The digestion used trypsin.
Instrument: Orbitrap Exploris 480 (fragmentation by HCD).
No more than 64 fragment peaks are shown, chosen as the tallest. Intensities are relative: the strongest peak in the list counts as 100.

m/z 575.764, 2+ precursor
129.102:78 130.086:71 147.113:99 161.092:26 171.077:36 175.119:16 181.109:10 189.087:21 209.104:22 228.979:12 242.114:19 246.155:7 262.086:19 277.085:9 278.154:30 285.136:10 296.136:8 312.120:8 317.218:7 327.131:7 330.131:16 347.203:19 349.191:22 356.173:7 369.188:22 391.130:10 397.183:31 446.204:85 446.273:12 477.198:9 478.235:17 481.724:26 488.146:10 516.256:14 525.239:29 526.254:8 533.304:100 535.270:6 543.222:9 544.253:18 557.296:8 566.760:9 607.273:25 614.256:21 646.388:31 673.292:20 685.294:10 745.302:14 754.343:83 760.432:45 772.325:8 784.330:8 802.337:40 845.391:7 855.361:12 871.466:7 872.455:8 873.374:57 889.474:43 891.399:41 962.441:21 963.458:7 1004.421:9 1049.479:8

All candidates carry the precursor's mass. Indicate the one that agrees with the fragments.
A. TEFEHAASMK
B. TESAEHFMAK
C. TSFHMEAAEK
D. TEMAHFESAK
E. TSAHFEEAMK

E (TSAHFEEAMK). The b and y ions that match come to 6 for A, 6 for B, 7 for C, 4 for D and 19 for E.

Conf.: almost certain
Peak identities: y1 = 147.11 | y7^2 = 446.20 | y6 = 754.34 | y1-18 = 129.10 | y1-17 = 130.09 | b8 = 873.37 | y7 = 891.40 | b7 = 802.34 | b2-18 = 171.08 | b4 = 397.18 | y2 = 278.15 | y9^2 = 525.24 | a2 = 161.09 | y8^2 = 481.72 | y5 = 607.27 | internal-AH = 209.10 | a4 = 369.19 | y3 = 349.19 | y8 = 962.44 | b2 = 189.09 | b6 = 673.29 | b3-18 = 242.11 | b5 = 544.25 | y4 = 478.24 | internal-EEA = 330.13 | a5 = 516.26 | b8-18 = 855.36 | internal-AH-28 = 181.11 | internal-HF = 285.14 | internal-FEEA = 477.20 | p-18^2 = 566.76 | internal-HFEE = 543.22 | b9 = 1004.42 | b7-18 = 784.33 | internal-SAH = 296.14 | y9 = 1049.48 | internal-EEA-18 = 312.12 | internal-AHF = 356.17